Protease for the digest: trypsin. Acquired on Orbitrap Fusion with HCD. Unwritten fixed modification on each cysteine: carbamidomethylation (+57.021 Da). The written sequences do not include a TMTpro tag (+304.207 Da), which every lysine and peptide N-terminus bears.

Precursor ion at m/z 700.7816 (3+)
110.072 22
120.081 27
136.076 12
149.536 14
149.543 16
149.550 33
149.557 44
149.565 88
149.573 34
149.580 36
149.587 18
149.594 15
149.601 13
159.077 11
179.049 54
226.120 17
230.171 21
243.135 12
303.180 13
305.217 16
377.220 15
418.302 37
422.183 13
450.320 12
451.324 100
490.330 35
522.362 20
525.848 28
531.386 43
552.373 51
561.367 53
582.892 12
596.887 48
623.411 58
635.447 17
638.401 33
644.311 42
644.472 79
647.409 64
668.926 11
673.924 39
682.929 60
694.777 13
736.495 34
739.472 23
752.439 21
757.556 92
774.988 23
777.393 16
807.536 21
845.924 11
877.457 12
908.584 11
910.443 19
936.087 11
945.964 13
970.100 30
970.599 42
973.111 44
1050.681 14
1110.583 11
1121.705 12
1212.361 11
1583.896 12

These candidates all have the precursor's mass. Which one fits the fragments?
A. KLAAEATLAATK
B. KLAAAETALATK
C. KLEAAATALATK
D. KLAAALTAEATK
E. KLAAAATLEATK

Result: C, KLEAAATALATK. Looking at matched b and y ions, we get 11 for A, 11 for B, 15 for C, 6 for D and 6 for E.

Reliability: firm
Peaks accounted for: whole tag (305.217), y1 (451.324), b3 2+ (490.330), b4 2+ (525.848), y2 (552.373), b5 2+ (561.367), b6 2+ (596.887), y3 (623.411), b7-H2O 2+ (638.401), b7 2+ (647.409), b8-H2O 2+ (673.924), b8 2+ (682.929), parent-H2O 3+ (694.777), y4 (736.495), b9 2+ (739.472), b10 2+ (774.988), y5 (807.536), y6 (908.584), b4 (1050.681)